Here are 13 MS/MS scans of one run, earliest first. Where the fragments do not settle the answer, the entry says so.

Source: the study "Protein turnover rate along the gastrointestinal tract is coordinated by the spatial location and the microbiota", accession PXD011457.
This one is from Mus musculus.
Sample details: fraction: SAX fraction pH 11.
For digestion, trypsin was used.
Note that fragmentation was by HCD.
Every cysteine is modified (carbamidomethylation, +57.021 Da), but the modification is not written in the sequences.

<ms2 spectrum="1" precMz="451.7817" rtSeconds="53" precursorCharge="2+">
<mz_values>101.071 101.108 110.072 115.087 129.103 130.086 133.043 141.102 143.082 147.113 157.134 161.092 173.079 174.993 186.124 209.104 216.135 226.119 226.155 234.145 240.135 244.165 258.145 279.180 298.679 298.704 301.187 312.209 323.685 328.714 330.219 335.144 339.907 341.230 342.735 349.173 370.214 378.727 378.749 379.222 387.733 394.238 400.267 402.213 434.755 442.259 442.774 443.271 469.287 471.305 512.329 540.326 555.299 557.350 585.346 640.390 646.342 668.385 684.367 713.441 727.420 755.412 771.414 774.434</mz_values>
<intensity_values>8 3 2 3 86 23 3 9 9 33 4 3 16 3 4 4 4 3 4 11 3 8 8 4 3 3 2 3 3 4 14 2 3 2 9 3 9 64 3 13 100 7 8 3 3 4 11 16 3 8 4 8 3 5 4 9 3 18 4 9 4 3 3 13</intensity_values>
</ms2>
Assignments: none
Top hit: unknown
Some peaks fit a peptide that may have been co-isolated: LARQAQSK, 2+, precursor 451.27. Ions: y1 147.113, y2 234.145, b3 341.230, b4 469.287, b5 540.326, b6 668.385, b7 755.412

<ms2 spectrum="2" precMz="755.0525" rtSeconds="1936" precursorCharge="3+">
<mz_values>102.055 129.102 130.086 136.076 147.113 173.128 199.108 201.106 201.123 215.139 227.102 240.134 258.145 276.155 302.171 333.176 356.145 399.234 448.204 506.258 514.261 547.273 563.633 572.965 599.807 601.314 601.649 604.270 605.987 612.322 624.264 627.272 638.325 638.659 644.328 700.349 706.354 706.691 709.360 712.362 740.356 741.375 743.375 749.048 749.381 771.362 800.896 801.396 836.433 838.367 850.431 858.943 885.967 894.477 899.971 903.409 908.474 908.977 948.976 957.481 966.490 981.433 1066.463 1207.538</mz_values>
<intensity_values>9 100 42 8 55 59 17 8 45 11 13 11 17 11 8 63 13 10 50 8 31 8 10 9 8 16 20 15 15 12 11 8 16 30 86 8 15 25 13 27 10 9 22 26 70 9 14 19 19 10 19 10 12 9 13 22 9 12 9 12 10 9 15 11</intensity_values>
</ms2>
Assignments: none
Top hit: unassigned

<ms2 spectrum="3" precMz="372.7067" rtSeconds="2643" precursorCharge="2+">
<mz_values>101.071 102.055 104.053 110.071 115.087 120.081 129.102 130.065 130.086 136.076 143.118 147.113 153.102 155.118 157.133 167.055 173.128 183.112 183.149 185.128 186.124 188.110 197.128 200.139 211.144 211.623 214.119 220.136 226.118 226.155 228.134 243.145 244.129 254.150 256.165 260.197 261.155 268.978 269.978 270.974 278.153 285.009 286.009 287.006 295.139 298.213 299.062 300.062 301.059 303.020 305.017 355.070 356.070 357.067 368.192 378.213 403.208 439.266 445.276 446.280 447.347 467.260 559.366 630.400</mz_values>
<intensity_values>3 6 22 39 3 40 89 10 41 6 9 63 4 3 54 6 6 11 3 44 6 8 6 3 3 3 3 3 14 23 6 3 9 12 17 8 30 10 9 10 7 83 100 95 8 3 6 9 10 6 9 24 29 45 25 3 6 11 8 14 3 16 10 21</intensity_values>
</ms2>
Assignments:
147.113,y1 +K
278.153,y2 +M
185.128,b2 +IA
256.165,b3 +A
467.260,b5 +PN
129.102,y1-H2O
130.086,y1-NH3
157.133,a2
439.266,a5
104.053,imm. M
Top hit: IAAPNMK - 30%

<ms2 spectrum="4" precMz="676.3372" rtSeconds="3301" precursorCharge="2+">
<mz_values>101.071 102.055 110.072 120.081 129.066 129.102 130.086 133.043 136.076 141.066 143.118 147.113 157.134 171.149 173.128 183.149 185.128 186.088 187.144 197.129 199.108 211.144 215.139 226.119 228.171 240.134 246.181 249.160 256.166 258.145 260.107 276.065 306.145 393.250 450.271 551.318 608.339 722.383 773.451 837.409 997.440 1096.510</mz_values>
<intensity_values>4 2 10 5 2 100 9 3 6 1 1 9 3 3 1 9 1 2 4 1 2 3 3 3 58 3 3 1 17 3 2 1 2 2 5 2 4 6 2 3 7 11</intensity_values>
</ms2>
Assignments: none
Top hit: no peptide assigned

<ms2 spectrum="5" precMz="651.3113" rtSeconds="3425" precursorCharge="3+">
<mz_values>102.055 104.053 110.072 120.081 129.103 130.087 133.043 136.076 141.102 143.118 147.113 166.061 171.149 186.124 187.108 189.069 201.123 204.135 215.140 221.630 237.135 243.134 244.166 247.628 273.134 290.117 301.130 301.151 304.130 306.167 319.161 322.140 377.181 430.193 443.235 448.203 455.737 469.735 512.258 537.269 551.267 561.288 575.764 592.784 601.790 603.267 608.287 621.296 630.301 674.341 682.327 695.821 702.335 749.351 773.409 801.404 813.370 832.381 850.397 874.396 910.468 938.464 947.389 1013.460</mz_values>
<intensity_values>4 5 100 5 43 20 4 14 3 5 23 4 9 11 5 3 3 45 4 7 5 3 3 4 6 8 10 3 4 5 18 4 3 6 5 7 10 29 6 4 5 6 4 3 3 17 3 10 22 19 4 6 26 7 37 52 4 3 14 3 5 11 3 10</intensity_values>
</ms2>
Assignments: none
Top hit: no reliable match
Some peaks fit a peptide that may have been co-isolated: RGQTCVVHYTGMLEDGK, 3+, precursor 650.98. Ions: y1 147.113, y2 204.135, y3 319.161, b4 443.235, y4 448.203, y5 561.288, b5 603.267, b6 702.335, y7 749.351, b7 801.404, y8 850.397, b8 938.464, y9 1013.460

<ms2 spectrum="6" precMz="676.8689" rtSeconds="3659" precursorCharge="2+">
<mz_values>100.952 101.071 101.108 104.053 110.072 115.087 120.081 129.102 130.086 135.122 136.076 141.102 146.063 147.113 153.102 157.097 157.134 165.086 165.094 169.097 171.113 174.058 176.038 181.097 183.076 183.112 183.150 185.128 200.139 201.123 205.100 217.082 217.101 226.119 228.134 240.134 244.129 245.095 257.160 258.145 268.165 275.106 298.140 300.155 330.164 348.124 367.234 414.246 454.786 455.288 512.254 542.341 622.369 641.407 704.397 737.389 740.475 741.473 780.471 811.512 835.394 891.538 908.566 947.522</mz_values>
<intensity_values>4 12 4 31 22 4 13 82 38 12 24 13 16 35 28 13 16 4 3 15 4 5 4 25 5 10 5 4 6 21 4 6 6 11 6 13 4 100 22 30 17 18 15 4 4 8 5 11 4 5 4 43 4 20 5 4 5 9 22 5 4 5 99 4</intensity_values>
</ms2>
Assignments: none
Top hit: not identified

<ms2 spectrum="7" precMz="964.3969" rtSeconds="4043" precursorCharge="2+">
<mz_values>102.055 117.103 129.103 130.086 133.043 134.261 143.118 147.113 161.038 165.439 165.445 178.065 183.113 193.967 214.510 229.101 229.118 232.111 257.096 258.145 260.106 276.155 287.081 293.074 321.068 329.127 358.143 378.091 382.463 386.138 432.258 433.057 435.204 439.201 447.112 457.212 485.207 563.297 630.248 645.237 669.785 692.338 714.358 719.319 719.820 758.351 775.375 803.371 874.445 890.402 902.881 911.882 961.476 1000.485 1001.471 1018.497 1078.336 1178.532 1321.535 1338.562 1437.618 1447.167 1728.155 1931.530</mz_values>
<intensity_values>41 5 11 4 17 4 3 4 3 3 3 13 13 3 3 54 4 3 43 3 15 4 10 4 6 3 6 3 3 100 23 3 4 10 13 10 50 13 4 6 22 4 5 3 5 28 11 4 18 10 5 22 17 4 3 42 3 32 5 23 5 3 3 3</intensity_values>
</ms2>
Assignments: none
Top hit: unidentified

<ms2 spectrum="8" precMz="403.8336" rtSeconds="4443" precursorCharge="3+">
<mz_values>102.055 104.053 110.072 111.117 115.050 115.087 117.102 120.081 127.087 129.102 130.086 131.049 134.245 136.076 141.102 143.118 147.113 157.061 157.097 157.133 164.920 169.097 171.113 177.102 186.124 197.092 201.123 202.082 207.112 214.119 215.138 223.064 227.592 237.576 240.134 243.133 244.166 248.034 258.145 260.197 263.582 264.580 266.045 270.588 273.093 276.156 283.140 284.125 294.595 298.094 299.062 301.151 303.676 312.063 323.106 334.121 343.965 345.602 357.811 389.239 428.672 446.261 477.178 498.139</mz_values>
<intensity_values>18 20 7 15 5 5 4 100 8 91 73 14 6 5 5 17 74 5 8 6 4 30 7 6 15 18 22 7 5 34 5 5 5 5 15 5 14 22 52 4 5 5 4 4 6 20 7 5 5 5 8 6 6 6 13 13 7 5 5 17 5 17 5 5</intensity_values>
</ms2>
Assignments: none
Top hit: no confident match

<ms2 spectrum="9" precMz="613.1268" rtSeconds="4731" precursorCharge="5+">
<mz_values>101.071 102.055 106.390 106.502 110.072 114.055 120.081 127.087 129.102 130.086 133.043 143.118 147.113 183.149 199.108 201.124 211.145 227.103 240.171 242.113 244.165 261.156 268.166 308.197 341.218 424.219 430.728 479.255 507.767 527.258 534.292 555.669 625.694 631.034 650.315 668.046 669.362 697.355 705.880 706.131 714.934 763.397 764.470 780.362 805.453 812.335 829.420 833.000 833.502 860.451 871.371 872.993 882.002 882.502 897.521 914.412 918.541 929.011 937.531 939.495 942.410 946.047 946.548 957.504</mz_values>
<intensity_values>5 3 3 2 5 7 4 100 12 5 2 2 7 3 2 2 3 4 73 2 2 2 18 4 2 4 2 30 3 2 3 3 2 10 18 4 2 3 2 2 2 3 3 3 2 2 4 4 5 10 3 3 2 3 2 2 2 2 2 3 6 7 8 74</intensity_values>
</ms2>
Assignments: none
Top hit: no confident match

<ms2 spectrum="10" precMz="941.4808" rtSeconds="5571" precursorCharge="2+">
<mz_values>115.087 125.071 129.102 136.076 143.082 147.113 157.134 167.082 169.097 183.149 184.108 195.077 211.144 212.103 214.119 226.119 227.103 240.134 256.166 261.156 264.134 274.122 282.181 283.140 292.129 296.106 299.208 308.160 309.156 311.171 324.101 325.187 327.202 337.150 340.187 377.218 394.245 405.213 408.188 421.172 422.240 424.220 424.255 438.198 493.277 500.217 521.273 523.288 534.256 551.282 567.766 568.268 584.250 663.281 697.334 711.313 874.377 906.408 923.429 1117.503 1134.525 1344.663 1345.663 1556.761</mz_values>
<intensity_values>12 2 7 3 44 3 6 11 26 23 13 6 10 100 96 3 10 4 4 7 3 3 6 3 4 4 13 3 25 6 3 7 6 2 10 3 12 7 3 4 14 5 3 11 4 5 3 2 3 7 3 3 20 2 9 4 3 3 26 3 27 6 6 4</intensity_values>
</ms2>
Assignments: none
Top hit: unknown

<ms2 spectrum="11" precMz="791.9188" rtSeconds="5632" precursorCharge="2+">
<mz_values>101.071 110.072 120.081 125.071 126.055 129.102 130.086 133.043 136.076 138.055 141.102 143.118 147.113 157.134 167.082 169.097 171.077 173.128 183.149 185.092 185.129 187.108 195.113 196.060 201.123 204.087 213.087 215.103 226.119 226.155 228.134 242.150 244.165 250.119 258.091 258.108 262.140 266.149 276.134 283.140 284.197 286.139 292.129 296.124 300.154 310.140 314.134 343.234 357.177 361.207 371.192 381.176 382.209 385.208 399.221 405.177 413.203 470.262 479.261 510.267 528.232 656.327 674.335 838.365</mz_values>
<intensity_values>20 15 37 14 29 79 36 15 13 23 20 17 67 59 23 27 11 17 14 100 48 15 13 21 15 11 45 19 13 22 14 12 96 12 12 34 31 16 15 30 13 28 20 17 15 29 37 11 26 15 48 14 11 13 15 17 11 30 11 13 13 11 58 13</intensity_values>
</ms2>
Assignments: none
Top hit: not identified

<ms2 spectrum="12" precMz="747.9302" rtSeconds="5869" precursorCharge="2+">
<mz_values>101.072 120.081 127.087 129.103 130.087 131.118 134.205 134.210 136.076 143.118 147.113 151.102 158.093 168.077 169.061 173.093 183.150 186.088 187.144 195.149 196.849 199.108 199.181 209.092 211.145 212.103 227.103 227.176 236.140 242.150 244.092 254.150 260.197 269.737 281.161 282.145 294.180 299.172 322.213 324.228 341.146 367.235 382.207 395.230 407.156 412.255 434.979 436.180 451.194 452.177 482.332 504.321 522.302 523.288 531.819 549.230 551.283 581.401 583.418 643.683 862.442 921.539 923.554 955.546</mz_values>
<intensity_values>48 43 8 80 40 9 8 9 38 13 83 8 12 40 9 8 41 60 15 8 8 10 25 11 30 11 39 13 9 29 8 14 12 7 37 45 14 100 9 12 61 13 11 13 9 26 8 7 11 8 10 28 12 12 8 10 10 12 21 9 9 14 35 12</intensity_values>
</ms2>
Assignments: none
Top hit: unknown

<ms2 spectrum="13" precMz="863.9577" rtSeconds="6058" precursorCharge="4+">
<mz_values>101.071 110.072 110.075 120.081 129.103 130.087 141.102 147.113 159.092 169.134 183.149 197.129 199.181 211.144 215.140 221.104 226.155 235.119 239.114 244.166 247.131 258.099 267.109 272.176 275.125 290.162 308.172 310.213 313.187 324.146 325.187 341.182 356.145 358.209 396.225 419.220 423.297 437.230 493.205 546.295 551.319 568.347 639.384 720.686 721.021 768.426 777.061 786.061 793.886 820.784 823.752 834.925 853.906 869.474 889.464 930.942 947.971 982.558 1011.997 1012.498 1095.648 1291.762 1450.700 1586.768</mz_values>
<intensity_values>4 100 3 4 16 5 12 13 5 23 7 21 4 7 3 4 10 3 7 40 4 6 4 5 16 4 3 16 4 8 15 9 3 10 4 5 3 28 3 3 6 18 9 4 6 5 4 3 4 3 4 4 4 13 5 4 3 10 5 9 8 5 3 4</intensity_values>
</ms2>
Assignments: none
Top hit: no reliable match